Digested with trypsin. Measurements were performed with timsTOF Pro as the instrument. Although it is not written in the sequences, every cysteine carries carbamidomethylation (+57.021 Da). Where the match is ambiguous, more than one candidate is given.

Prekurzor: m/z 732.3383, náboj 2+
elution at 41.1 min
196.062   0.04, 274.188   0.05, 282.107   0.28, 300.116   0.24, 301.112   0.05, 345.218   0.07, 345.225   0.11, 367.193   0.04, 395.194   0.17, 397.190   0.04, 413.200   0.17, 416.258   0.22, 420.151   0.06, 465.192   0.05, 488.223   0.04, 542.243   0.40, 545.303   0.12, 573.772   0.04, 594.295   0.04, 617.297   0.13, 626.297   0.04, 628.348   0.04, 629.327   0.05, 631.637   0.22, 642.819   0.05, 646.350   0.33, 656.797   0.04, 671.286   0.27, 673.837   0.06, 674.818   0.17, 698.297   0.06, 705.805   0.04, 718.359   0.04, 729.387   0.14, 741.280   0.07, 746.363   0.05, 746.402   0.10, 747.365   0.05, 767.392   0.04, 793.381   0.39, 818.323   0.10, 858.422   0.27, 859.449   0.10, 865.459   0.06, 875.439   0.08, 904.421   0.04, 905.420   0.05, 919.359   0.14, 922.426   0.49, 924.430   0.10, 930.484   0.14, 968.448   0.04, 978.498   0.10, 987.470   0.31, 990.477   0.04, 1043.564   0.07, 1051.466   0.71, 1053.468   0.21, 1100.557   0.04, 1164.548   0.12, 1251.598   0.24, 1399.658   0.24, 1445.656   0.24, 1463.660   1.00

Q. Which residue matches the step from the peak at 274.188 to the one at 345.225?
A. The interval measures 71.037 and matches alanine (A), residue mass 71.037.

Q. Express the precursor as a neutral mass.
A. That works out to 1462.662 Da: (m/z − 1.00728) × 2.

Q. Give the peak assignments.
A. 1463.660 [p]; 1051.466 [y9]; 922.426 [y8]; 542.243 [b5]; 793.381 [y7]; 646.350 [y6]; 987.470 [y9-CH4SO]; 282.107 [b3-H2O]; 858.422 [y8-CH4SO]; 671.286 [b6]; 1251.598 [y11]; 300.116 [b3]; 416.258 [y4]; 674.818 [y12 2+]; 413.200 [b4]; 395.194 [b4-H2O]; 729.387 [y7-CH4SO]; 919.359 [b8]; 617.297 [y11-H2O 2+]; 1164.548 [y10]; 545.303 [y5]; 345.225 [y3]; 818.323 [b7]; 274.188 [y2]; 642.819 [y12-CH4SO 2+]; 629.327 [y6-NH3]; 905.420 [y8-H2O iso1]; 397.190 [y7 2+]; 626.297 [y11 2+]; 573.772 [y10-H2O 2+]; 628.348 [y6-H2O]; 904.421 [y8-H2O]; 1100.557 [y10-CH4SO]; 594.295 [y11-CH4SO 2+]

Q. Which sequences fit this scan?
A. {"DPSLEEM[Oxidation]TEAAVR": "high"}

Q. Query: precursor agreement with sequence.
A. The m/z calculates to 732.3378, so the error is +0.7 ppm.

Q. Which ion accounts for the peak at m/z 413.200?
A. Assignment for m/z 413.200: b4, i.e. the first 4 residues (DPSL), charge 1+.

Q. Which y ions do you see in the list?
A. y2, y3, y4, y5, y6, y7, y8, y9, y10, y11 and y12.